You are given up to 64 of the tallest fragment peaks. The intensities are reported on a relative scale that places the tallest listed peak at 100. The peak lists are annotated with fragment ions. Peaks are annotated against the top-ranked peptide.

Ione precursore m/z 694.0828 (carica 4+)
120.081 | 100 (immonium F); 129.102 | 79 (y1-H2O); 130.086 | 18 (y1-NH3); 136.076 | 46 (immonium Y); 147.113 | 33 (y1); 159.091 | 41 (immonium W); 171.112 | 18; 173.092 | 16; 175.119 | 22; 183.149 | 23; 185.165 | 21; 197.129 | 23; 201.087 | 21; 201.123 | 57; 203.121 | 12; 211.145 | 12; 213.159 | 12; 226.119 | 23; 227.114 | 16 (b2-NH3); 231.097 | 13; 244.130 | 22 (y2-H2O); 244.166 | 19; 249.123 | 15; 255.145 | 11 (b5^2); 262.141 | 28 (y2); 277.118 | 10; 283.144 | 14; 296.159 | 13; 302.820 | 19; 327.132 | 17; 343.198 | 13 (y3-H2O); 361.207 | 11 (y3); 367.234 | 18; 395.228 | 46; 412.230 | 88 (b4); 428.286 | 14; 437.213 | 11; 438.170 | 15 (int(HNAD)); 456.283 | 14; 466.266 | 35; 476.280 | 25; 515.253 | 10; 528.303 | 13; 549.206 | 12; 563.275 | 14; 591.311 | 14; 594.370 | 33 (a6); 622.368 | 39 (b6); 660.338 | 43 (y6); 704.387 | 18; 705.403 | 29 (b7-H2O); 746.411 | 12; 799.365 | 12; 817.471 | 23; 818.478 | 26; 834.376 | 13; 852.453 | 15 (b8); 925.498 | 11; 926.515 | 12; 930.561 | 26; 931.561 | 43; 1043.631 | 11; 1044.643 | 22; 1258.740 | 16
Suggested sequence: SRPAPITEAEFYWQHNADPMAVDK (0.90)
Mods: none; Monoisotopic mass: 2772.2966 Da; Error: +2.0 ppm; Share of listed intensity explained: 44%; Taxon: Proteus mirabilis

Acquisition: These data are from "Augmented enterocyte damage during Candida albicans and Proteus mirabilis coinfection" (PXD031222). Species in the dataset: Candida albicans and Proteus mirabilis HI4320. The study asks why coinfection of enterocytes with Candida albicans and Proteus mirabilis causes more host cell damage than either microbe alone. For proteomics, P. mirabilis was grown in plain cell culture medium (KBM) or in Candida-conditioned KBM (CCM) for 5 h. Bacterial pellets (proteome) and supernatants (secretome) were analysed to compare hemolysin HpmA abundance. The sample: strain: HI4320; medium: KBM cell culture medium; treatment: none (unconditioned medium); time: 5 h. Digestion enzyme: trypsin. Instrument: Q Exactive HF.